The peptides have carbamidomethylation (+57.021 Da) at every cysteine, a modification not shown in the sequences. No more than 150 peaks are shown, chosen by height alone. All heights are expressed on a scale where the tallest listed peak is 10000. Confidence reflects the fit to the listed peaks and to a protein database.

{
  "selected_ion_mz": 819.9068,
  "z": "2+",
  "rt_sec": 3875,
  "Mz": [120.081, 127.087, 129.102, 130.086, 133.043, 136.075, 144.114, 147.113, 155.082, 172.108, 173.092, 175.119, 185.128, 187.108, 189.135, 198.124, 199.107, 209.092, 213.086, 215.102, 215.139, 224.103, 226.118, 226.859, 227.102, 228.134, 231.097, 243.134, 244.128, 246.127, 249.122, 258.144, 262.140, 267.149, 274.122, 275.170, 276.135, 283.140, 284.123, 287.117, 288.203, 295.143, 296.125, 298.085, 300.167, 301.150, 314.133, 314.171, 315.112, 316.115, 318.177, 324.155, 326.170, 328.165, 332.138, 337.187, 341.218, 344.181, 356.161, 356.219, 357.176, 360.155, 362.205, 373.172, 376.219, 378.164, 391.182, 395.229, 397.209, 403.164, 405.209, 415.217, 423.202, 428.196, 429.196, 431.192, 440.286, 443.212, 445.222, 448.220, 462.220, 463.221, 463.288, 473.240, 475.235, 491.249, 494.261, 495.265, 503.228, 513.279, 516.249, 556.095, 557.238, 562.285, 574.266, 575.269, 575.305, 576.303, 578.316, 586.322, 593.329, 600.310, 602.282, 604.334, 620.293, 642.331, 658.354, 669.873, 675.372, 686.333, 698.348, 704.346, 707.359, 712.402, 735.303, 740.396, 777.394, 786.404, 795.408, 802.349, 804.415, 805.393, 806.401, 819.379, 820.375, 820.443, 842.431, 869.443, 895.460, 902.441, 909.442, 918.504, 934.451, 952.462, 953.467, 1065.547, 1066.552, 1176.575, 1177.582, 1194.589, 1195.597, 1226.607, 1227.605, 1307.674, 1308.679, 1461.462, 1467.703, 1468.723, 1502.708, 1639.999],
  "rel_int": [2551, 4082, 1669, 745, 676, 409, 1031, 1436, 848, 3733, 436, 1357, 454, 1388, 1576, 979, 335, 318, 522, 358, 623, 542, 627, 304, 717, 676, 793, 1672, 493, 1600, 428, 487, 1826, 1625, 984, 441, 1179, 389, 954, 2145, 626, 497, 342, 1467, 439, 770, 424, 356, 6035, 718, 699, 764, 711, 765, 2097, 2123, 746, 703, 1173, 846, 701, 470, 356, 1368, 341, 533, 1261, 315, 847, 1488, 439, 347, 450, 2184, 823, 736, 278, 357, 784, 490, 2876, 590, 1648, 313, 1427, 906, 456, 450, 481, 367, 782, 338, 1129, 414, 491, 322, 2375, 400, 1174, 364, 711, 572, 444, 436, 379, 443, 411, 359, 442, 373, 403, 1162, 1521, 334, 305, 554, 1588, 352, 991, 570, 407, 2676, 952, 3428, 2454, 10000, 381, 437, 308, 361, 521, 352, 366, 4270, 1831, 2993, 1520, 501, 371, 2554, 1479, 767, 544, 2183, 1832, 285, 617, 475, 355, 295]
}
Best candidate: [Carbamyl]-KCLELFTELAEDK - almost certain
PTMs: carbamylation on the N-terminus
Calculated mass: 1637.7971 Da
Intensity explained: 50%
Backbone bonds with an ion: 12 of 12
Species: Homo sapiens
Neutral mass: 1637.799 Da
Fragment assignments: 120.081 imm F | 129.102 y1-H2O | 130.086 y1-NH3 | 133.043 imm C(cam) | 144.114 a1 | 147.113 y1 | 172.108 b1 | 185.128 internal-LA | 213.086 internal-TE-H2O | 215.139 internal-LE-CO | 231.097 internal-TE | 243.134 internal-LE | 244.128 y2-H2O | 246.127 internal-CL-CO | 249.122 internal-FT | 262.140 y2 | 274.122 internal-CL | 314.171 internal-ELA | 315.112 b2-NH3 | 316.115 internal-AED | 326.170 internal-TEL-H2O | 332.138 b2 | 344.181 internal-TEL | 356.219 internal-LEL | 360.155 internal-FTE-H2O | 362.205 internal-LFT | 373.172 y3-H2O | 378.164 internal-FTE | 391.182 y3 | 403.164 internal-CLE | 415.217 internal-TELA | 428.196 b3-NH3 | 429.196 internal-LAED | 443.212 internal-ELAE | 445.222 b3 | 462.220 y4 | 463.221 y4 iso1 | 491.249 internal-ELFT | 516.249 internal-CLEL | 557.238 b4-NH3 | 574.266 b4 | 575.269 b4 iso1 | 575.305 y5 | 576.303 y5 iso1 | 686.333 y6-H2O | 704.346 y6 | 805.393 y7 | 806.401 y7 iso1 | 934.451 y8-H2O | 952.462 y8 | 953.467 y8 iso1 | 1065.547 y9 | 1066.552 y9 iso1 | 1176.575 y10-H2O | 1177.582 y10-H2O iso1 | 1194.589 y10 | 1195.597 y10 iso1 | 1307.674 y11 | 1308.679 y11 iso1 | 1467.703 y12

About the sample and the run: The biological material was derived from Homo sapiens. Experimental condition: clinical group: histologically normal; time: adult; material: CD4+ T cells; extract: basic reversed-phase peptide fractionation; method: basic reversed-phase fractionation, LTQ Orbitrap Elite; fraction: 05. Digest: trypsin. Acquired with HCD fragmentation.